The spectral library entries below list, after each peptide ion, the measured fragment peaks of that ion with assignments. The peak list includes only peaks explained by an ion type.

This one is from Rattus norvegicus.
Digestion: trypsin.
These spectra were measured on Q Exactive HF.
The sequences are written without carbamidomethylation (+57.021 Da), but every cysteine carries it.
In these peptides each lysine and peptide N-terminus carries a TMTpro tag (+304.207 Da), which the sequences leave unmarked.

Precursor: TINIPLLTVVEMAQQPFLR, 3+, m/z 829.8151
120.081   3.90 = immonium F
173.128   1.84 = internal-TV-CO
175.119   6.88 = y1
183.149   7.24 = internal-IP-CO
197.128   1.80 = internal-LT-H2O
201.123   2.66 = internal-TV
211.144   9.59 = internal-IP
215.139   1.43 = internal-LT
229.118   2.51 = internal-VE
245.129   1.41 = internal-PF
288.203   1.30 = y2
324.228   4.22 = internal-IPL
406.262   2.76 = b1
425.276   3.03 = internal-PLLT
515.298   4.54 = y4-NH3
519.347   5.18 = b2
532.324   21.86 = y4
605.396   1.49 = a3
633.390   38.43 = b3
643.355   2.02 = y5-NH3
660.383   8.72 = y5
718.479   9.21 = a4
746.473   100.00 = b4
771.415   2.34 = y6-NH3
788.441   14.18 = y6
815.530   5.07 = a5
843.526   19.40 = b5
859.478   18.74 = y7
928.616   1.73 = a6
956.611   25.20 = b6
973.492   1.29 = y8-NH3
990.519   20.61 = y8
1069.695   10.28 = b7
1102.539   2.21 = y9-NH3
1119.562   25.88 = y9
1152.731   19.82 = b8-H2O
1170.742   10.61 = b8
1201.605   1.79 = y10-NH3
1218.630   35.89 = y10
1251.800   12.50 = b9-H2O
1317.700   8.91 = y11
1368.881   2.22 = b10
1418.747   11.05 = y12
1531.831   3.07 = y13
1741.972   1.19 = y15
How sure: high

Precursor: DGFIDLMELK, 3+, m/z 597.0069
120.081   17.15 = immonium F
201.123   14.27 = internal-ID-CO
229.119   18.18 = internal-ID
233.096   3.23 = internal-ME-CO
261.090   6.23 = internal-ME
305.215   12.56 = tag ion
420.242   13.95 = b1
451.320   100.00 = y1
477.263   6.61 = b2
564.404   44.56 = y2
624.332   39.18 = b3
675.437   7.32 = y3-H2O
693.447   14.99 = y3
737.416   6.22 = b4
824.488   5.99 = y4
852.443   91.41 = b5
965.527   19.82 = b6
How sure: high

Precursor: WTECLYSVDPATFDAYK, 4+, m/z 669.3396
120.081   65.05 = immonium F
136.076   100.00 = immonium Y
252.134   10.98 = internal-PAT-H2O
270.145   8.32 = internal-PAT
305.215   40.56 = tag ion
451.320   72.23 = y1
491.296   15.45 = b1
574.331   8.11 = b2-H2O
592.342   16.70 = b2
614.384   38.47 = y2
685.420   18.19 = y3
721.385   37.41 = b3
800.447   13.96 = y4
853.420   12.90 = a4
881.415   42.35 = b4
947.514   7.93 = y5
How sure: high